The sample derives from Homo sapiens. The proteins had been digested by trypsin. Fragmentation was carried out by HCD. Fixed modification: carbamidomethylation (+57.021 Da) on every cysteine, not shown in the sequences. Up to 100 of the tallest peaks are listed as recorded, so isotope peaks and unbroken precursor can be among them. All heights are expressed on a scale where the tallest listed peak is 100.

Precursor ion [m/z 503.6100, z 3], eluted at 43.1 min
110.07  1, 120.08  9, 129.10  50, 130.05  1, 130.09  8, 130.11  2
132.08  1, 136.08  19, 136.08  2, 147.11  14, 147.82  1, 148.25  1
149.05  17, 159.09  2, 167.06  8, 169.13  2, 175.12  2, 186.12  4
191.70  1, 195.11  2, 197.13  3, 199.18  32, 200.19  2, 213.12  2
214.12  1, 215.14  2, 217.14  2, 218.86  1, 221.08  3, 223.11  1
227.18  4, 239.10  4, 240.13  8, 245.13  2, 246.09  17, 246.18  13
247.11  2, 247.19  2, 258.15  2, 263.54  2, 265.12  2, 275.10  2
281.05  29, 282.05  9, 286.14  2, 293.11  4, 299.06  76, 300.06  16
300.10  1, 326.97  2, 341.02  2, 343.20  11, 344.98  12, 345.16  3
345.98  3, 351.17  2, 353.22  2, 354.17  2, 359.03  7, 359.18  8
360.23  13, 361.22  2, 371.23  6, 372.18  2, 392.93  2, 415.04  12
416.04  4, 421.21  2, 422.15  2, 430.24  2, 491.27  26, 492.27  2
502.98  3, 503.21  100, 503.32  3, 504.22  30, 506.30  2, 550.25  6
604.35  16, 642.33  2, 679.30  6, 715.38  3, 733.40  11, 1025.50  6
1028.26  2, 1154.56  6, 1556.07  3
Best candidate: LLKEYQ[+0.9840]ELMNVK 85%
PTMs: deamidation on Q6; Calculated mass: 1507.7956 Da; Precursor error: +8.3 ppm; Intensity explained: 36%; Bond coverage: 8 of 11; Observed mass: 1507.808 Da; Order not shown by the fragments: K3-E4, Y5-Q6
Interpreted peaks:
y(1)-H2O	129.10
y(1)-NH3	130.09
y(1)-H2O isotope	130.11
immonium Y	136.08
y(1)	147.11
b(3)-H2O++	169.13
a(2)	199.18
a(2) isotope	200.19
b(2)	227.18
y(2)	246.18
y(2) isotope	247.19
y(3)-NH3	343.20
LMN internal	359.18
y(3)	360.23
LKE internal	371.23
Q[+0.9840]EL internal	372.18
KEY internal	421.21
EYQ[+0.9840] internal	422.15
y(4)	491.27
y(4) isotope	492.27
KEYQ[+0.9840] internal	550.25
y(5)	604.35
y(6)	733.40
y(8)	1025.50